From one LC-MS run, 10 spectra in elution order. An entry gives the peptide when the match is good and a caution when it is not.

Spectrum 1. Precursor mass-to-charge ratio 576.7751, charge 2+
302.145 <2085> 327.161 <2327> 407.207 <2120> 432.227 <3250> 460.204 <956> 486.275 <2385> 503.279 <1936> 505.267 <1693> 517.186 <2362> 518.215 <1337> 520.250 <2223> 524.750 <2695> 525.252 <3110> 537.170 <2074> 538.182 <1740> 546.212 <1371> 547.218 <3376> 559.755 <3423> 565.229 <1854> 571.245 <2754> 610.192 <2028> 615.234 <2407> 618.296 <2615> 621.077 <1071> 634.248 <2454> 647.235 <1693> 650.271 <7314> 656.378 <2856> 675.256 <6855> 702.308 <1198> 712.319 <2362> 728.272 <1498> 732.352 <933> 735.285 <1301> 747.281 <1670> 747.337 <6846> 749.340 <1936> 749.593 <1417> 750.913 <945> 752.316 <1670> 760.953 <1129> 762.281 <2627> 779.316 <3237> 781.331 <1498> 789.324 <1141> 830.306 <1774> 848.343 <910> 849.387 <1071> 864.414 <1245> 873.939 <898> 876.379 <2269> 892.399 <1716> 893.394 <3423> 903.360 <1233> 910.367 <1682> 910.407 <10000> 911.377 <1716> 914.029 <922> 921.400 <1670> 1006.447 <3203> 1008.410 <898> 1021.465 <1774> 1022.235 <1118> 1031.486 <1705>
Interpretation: NKYEDEINK (prob. 0.65); alternatively something unlisted (prob. 0.35)
Interpreted peaks:
503.279,y4
518.215,b4-NH3
650.271,b5
762.281,b6-NH3
779.316,b6
892.399,b7
893.394,y7-NH3
910.407,y7
1006.447,b8
1021.465,y8-NH3

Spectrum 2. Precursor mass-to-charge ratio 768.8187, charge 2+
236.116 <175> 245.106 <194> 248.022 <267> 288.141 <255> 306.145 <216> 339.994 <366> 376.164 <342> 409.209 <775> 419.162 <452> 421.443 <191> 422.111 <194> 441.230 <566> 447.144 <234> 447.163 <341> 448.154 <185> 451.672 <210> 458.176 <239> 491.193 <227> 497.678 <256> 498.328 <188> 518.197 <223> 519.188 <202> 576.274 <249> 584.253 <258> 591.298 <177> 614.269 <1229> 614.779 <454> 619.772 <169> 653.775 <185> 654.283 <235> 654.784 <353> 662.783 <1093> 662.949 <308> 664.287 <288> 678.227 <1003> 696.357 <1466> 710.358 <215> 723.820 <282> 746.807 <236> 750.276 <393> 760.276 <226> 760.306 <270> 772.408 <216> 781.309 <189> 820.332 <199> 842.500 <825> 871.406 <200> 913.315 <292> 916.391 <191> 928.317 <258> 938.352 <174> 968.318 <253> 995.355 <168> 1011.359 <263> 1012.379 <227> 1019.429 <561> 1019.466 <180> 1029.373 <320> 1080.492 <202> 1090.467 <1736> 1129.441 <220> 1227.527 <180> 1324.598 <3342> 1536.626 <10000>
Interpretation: D(-h2o)DPHAC(cam)YSTVFDK (prob. 0.45); alternatively DD(-h2o)PHAC(cam)YSTVFDK (prob. 0.45)
Same sequence; the site is what is uncertain.
Interpreted peaks, taking the likeliest candidate:
409.209,y3
447.163,b4
518.197,b5
614.269,y10++
654.283,y11-NH3++
654.784,y11-NH3++ isotope
678.227,b6
696.357,y6
760.306,p-NH3++
928.317,b8
1011.359,b9-H2O
1019.466,y8
1029.373,b9
1090.467,y9
1227.527,y10
1324.598,y11

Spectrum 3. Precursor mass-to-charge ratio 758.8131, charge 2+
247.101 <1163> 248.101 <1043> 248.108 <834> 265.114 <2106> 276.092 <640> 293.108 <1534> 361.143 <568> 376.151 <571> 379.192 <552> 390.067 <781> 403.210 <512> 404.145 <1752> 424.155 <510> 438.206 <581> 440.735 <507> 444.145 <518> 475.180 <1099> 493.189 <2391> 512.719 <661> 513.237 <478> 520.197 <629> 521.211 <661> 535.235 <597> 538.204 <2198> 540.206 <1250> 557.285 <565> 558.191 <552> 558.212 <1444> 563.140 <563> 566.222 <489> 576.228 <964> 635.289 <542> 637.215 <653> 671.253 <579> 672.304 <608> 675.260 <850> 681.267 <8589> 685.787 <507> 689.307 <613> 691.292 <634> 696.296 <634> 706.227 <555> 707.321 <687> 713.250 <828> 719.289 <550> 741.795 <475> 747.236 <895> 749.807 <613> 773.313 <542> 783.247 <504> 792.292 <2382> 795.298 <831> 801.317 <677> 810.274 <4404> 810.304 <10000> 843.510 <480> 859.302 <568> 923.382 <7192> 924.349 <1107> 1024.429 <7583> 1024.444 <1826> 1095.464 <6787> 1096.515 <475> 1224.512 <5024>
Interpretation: EYEATLEE(me)C(cam)C(cam)AK (prob. 0.90)
Error: -6.9 ppm
Interpreted peaks:
265.114,a2
293.108,b2
361.143,y3-NH3
404.145,b3-H2O
475.180,b4-H2O
493.189,b4
512.719,y8++
520.197,y4-H2O
538.204,y4
576.228,b5-H2O
681.267,y5
685.787,y11-NH3++
689.307,b6-H2O
707.321,b6
749.807,p-H2O++
792.292,y6-H2O
810.304,y6
923.382,y7
1024.444,y8
1095.464,y9
1224.512,y10

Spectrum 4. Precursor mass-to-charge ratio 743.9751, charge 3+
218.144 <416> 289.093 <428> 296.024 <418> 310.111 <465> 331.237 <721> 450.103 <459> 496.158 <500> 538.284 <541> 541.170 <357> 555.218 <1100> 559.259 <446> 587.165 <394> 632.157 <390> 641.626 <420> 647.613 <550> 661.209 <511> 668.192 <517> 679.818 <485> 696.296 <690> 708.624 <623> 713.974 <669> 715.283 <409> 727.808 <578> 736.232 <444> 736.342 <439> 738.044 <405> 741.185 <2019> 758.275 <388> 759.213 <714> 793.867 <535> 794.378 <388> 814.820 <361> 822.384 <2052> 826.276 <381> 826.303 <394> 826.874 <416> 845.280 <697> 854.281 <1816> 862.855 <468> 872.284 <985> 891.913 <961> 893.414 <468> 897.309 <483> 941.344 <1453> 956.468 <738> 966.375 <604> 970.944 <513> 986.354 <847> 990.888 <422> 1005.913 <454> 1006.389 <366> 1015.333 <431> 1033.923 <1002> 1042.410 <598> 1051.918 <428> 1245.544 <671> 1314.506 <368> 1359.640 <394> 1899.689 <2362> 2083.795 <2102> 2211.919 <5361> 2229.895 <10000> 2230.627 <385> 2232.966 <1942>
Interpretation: EC(cam)C(cam)HGDLLEC(cam)ADDRAD(-h2o)LAK (prob. 0.30); alternatively EC(cam)C(cam)HGDLLEC(cam)AD(-h2o)DRADLAK (prob. 0.30); alternatively EC(cam)C(cam)HGDLLEC(cam)ADD(-h2o)RADLAK (prob. 0.30); alternatively something unlisted (prob. 0.10)
Same sequence; the site is what is uncertain.
Interpreted peaks, taking the likeliest candidate:
310.111,HGD internal
331.237,y3
450.103,b3
587.165,b4
679.818,y12++
759.213,b6
793.867,y14++
822.384,y15++
854.281,b7-H2O
872.284,b7
941.344,b16-H2O++
956.468,y9
1042.410,b18++
1245.544,y11
1899.689,b16
2083.795,b18

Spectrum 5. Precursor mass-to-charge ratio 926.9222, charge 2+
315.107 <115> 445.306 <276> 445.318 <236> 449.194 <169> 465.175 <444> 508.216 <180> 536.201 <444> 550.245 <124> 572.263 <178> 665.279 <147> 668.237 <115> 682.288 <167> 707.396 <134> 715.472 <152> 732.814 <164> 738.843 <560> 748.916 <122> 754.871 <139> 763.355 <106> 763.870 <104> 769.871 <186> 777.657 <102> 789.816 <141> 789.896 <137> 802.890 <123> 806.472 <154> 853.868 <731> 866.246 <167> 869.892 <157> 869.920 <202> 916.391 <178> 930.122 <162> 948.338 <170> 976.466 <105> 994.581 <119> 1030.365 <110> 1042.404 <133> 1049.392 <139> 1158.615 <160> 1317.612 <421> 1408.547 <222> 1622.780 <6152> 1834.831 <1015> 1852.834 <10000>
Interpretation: DDPHAC(cam)YSTVFDK(cam)LK (prob. 0.70); alternatively something unlisted (prob. 0.30)
Interpreted peaks:
445.318,y3
465.175,b4
536.201,b5
707.396,y5
754.871,y12-NH3++
802.890,y13-H2O++
806.472,y6
853.868,b14++
1408.547,b12
1622.780,y13
1852.834,p

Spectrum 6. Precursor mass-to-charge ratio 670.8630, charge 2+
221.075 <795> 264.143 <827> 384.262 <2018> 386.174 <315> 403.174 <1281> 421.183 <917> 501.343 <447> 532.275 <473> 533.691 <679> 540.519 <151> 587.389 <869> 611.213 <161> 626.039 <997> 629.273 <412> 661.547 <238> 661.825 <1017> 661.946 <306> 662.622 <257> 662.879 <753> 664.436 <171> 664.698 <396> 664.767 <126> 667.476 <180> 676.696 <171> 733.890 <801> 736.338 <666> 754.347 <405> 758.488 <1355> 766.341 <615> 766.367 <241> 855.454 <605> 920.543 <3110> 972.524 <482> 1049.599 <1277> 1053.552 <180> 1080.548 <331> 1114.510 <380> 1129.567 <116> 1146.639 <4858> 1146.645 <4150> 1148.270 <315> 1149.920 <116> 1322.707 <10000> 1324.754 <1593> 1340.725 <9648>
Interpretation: (cam)-HPEYAVSVLLR (prob. 0.55); alternatively H(cam)PEYAVSVLLR (prob. 0.35)
Same sequence; the site is what is uncertain.
Interpreted peaks, taking the likeliest candidate:
264.143,a2
384.262,y3-NH3
403.174,b3-H2O
421.183,b3
587.389,y5
736.338,b6-H2O
754.347,b6
920.543,y8
1049.599,y9
1053.552,b9
1146.645,y10
1340.725,p

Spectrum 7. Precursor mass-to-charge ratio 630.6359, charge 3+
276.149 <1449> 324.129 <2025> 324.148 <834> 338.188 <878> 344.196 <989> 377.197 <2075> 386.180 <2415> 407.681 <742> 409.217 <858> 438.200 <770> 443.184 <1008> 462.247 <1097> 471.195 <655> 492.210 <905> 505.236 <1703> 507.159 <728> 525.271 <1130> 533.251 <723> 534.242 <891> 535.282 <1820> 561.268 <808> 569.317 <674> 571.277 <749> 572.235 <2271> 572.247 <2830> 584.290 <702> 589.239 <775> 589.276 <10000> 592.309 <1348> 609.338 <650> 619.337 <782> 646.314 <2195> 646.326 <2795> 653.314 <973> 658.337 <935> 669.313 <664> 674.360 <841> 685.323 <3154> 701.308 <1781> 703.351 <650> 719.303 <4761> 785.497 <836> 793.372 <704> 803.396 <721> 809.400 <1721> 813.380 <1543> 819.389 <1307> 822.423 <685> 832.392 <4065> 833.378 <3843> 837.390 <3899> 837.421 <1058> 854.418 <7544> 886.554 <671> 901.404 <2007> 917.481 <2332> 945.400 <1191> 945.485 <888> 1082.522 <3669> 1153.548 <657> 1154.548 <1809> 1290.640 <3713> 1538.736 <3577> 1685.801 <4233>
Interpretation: LFTFHADIC(cam)T(-h2o)LPDTEK (prob. 0.40); alternatively something unlisted (prob. 0.60)
Interpreted peaks:
276.149,y2
324.129,HAD internal
344.196,b3-H2O
377.197,y3
386.180,TFH internal
471.195,FHAD internal
571.277,y5-H2O
572.247,y5-NH3
589.276,y5
646.326,b5
685.323,y6-NH3
832.392,b7
917.481,a8
945.485,b8

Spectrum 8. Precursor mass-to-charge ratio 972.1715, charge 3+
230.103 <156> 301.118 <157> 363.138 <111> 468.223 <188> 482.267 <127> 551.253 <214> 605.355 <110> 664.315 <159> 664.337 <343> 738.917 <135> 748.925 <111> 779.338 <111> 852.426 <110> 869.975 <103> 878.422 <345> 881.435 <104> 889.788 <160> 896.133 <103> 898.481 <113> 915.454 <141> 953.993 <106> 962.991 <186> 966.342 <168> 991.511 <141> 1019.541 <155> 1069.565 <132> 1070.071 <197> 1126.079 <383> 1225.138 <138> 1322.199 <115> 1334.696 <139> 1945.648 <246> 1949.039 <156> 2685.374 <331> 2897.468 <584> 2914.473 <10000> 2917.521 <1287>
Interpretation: LGEHNINVLEGN(deam)EQFIDAANIIKHPK (prob. 0.15); alternatively LGEHNINVLEGNEQFIDAAN(deam)IIKHPK (prob. 0.15); alternatively LGEHNINVLEGNEQ(deam)FIDAANIIKHPK (prob. 0.10); alternatively something unlisted (prob. 0.60)
Same sequence; the site is what is uncertain.
Interpreted peaks, taking the likeliest candidate:
551.253,b5
664.337,b6
738.917,y13-H2O++
869.975,y15++
898.481,y16++
953.993,y17-H2O++
962.991,y17++
1019.541,y18++
1126.079,y20++

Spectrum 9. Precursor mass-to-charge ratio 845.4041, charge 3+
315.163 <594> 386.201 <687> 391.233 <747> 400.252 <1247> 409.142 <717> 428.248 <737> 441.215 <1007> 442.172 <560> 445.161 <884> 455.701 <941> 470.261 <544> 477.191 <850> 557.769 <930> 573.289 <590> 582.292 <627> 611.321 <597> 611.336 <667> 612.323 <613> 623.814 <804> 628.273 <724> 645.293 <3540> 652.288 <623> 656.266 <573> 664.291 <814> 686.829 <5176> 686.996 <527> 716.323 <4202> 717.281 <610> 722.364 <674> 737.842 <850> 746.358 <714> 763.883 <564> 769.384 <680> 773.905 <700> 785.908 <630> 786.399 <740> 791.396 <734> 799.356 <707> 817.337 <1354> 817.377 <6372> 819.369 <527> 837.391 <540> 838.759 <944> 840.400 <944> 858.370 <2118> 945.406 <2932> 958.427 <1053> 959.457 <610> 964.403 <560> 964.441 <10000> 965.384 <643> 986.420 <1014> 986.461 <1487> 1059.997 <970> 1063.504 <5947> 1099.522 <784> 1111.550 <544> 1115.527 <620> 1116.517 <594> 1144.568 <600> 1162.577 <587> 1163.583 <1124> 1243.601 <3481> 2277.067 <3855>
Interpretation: (cam)-SLGISPFHEFAEVVFTANDSGPR (prob. 0.70); alternatively something unlisted (prob. 0.30)
Interpreted peaks:
315.163,b3
400.252,a4
428.248,b4
477.191,EFAE internal
573.289,y11-NH3++
612.323,b6
628.273,y6-NH3
645.293,y6
686.829,b12++
716.323,y7
746.358,y14-H2O++
785.908,b14++
799.356,y8-H2O
817.377,y8
964.441,y9
1059.997,b19++
1063.504,y10
1144.568,y11-H2O
1162.577,y11
1243.601,b11
2277.067,y21

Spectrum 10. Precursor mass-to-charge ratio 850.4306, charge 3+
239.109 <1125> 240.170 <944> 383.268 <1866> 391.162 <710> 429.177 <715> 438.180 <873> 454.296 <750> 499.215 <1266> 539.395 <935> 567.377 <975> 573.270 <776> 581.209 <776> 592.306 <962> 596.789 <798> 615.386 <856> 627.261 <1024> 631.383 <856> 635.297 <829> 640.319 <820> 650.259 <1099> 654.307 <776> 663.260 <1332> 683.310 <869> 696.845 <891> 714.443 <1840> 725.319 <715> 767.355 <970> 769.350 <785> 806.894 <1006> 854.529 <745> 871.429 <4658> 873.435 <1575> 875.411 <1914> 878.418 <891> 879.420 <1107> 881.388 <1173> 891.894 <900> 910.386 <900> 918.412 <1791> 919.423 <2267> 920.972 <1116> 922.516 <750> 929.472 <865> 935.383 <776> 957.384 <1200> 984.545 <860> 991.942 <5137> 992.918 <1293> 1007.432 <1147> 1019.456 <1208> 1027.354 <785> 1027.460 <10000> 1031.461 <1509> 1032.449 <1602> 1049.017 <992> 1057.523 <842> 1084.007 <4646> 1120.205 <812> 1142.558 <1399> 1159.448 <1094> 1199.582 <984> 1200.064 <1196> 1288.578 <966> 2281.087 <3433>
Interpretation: unknown

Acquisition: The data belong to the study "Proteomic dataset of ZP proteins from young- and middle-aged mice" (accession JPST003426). This sample is of Mus musculus origin. Recorded for this sample: material: zona pellucida from MII oocytes. The proteins had been digested by trypsin.